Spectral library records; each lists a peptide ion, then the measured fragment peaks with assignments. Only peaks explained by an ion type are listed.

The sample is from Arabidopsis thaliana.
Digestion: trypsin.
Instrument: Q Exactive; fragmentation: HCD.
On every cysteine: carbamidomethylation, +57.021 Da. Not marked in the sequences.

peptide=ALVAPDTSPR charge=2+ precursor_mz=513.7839
[143.118,9] [internal-VA-CO] [157.134,60] [a_2] [169.098,2] [internal-AP] [171.113,4] [internal-VA]
[175.119,7] [y_1] [185.129,64] [b_2] [185.166,2] [internal-LV-CO] [213.088,6] [internal-PD]
[213.161,2] [internal-LV] [255.146,8] [y_2-NH3] [272.171,5] [y_2] [284.125,2] [internal-APD]
[284.198,39] [b_3] [327.243,1] [a_4] [327.665,6] [y_6-H2O 2+] [336.669,48] [y_6 2+]
[355.236,3] [b_4] [359.205,2] [y_3] [372.192,2] [y_7 2+] [442.240,2] [y_4-H2O]
[460.252,54] [y_4] [558.251,2] [y_5-NH3] [575.281,19] [y_5] [655.309,2] [y_6-NH3]
[672.333,100] [y_6] [743.370,59] [y_7] [842.440,34] [y_8]
Chance of being right: 0.99

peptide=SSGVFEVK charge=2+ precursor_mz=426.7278
[102.055,45] [Imm-E] [117.066,5] [internal-SG-CO] [120.081,64] [Imm-F] [129.103,61] [y_1-H2O]
[130.087,26] [y_1-NH3] [145.061,5] [internal-SG] [147.077,100] [a_2] [147.113,53] [y_1]
[157.061,24] [b_2-H2O] [157.097,5] [internal-GV] [175.072,39] [b_2] [201.125,5] [internal-EV-CO]
[214.083,42] [b_3-H2O] [219.149,8] [internal-VF-CO] [226.119,5] [internal-SGV-H2O] [228.171,10] [y_2-H2O]
[229.118,3] [internal-EV] [229.155,2] [y_2-NH3] [232.093,9] [b_3] [244.130,10] [internal-SGV]
[246.182,81] [y_2] [247.145,8] [internal-VF] [249.124,20] [internal-FE-CO] [277.119,88] [internal-FE]
[303.168,9] [a_4] [304.166,30] [internal-GVF] [313.154,3] [b_4-H2O] [331.164,4] [b_4]
[357.214,29] [y_3-H2O] [375.226,18] [y_3] [376.186,24] [internal-VFE] [391.199,3] [internal-SGVF]
[433.209,33] [internal-GVFE] [504.281,9] [y_4-H2O] [522.294,73] [y_4] [621.364,14] [y_5]
[678.384,52] [y_6] [747.406,3] [y_7-H2O] [765.414,12] [y_7]
Chance of being right: 0.99

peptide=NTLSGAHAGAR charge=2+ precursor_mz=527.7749
[110.072,16] [Imm-H] [129.066,4] [internal-GA] [173.129,1] [internal-LS-CO] [175.119,9] [y_1]
[187.144,5] [internal-TL-CO] [188.103,26] [a_2] [197.129,4] [internal-TL-H2O] [198.088,15] [b_2-H2O]
[199.070,2] [b_2-NH3] [201.123,2] [internal-LS] [209.103,2] [internal-AH] [215.139,3] [internal-TL]
[216.098,32] [b_2] [246.155,1] [y_2] [256.140,6] [y_5 2+] [266.124,1] [internal-GAH]
[291.659,2] [y_6 2+] [301.187,2] [a_3] [303.178,7] [y_3] [311.171,10] [b_3-H2O]
[320.169,5] [y_7 2+] [329.182,5] [b_3] [353.158,3] [internal-SGAH] [354.680,2] [y_8-H2O 2+]
[363.686,17] [y_8 2+] [374.215,14] [y_4] [411.223,1] [y_9-H2O 2+] [416.214,2] [b_4]
[420.227,14] [y_9 2+] [461.748,3] [y_10-H2O 2+] [470.749,6] [y_10 2+] [494.247,2] [y_5-NH3]
[511.275,19] [y_5] [518.768,4] [precursor-H2O 2+] [582.314,8] [y_6] [622.302,2] [y_7-NH3]
[639.334,39] [y_7] [708.359,4] [y_8-H2O] [709.342,4] [y_8-NH3] [726.366,100] [y_8]
[822.419,3] [y_9-NH3] [839.450,42] [y_9] [940.493,1] [y_10]
Chance of being right: 0.99

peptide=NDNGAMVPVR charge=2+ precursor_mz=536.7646
[104.053,8] [Imm-M] [158.093,3] [y_1-NH3] [169.134,4] [internal-VP-CO] [172.072,5] [internal-NG]
[175.120,29] [y_1] [197.129,6] [internal-VP] [202.083,20] [a_2] [212.067,9] [b_2-H2O]
[213.051,10] [b_2-NH3] [230.078,36] [b_2] [243.109,7] [internal-NGA] [260.107,4] [internal-GAM]
[274.189,3] [y_2] [287.100,5] [internal-DNG] [326.109,2] [b_3-H2O] [327.095,7] [b_3-NH3]
[344.121,5] [b_3] [353.230,4] [y_3-H2O] [354.214,32] [y_3-NH3] [371.241,100] [y_3]
[374.149,3] [internal-NGAM] [384.114,5] [b_4-NH3] [401.142,8] [b_4] [453.286,3] [y_4-NH3]
[455.150,7] [b_5-NH3] [470.310,47] [y_4] [472.178,2] [b_5] [601.351,93] [y_5]
[672.389,30] [y_6] [729.410,70] [y_7] [826.424,18] [y_8-NH3] [843.451,56] [y_8]
[941.452,7] [y_9-NH3] [958.484,6] [y_9]
Chance of being right: 0.99

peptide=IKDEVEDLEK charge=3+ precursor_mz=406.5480
[101.107,3] [Imm-K] [102.055,41] [Imm-E] [129.103,100] [y_1-H2O] [130.087,38] [y_1-NH3]
[147.113,58] [y_1] [242.187,7] [b_2] [258.145,57] [y_2-H2O] [276.156,33] [y_2]
[340.150,6] [internal-EVE-H2O] [344.147,11] [internal-DEV] [355.161,9] [internal-KDE-H2O] [357.215,10] [b_3]
[358.162,9] [internal-EVE] [373.174,11] [internal-KDE] [389.240,26] [y_3] [458.263,4] [a_4]
[468.247,10] [b_4-H2O] [472.239,8] [internal-KDEV] [473.190,3] [internal-DEVE] [486.256,16] [b_4]
[504.268,32] [y_4] [557.330,4] [a_5] [585.328,4] [b_5] [615.300,23] [y_5-H2O]
[633.311,22] [y_5] [976.456,4] [y_8]
Chance of being right: 0.99